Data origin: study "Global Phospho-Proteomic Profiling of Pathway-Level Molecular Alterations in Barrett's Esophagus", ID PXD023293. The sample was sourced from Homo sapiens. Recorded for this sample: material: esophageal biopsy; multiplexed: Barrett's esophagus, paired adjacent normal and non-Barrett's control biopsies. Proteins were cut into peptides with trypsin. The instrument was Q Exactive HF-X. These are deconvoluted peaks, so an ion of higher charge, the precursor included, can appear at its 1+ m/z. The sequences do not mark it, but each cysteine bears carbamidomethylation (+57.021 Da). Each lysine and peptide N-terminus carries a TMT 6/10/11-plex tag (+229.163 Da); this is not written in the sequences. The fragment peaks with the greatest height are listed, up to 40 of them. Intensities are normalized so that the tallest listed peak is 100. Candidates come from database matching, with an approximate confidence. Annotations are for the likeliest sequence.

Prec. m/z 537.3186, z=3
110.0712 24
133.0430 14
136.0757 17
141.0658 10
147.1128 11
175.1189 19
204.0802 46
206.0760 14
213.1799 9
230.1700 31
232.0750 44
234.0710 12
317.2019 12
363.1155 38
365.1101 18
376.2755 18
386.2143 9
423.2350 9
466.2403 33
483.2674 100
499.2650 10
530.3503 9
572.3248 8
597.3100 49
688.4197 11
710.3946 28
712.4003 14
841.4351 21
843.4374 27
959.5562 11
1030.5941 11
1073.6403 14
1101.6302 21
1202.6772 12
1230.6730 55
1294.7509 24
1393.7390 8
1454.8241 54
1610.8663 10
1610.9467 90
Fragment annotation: 230.1700 tag ion; 317.2019 b1; 376.2755 y1; 572.3248 b4; 688.4197 y5
Rank 1: SPGTPRPPGASK [probable, 90%]
Modifications: only the fixed ones; Elemental formula: C65[13C]8H122N18[15N]2O20; Monoisotopic mass: 1608.9353 Da; Precursor mass error: -0.8 ppm; Cleavages seen: 4 of 11; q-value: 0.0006; Source protein: Coiled-coil domain-containing protein 9 (CCDC9, Q9Y3X0); Organism: Homo sapiens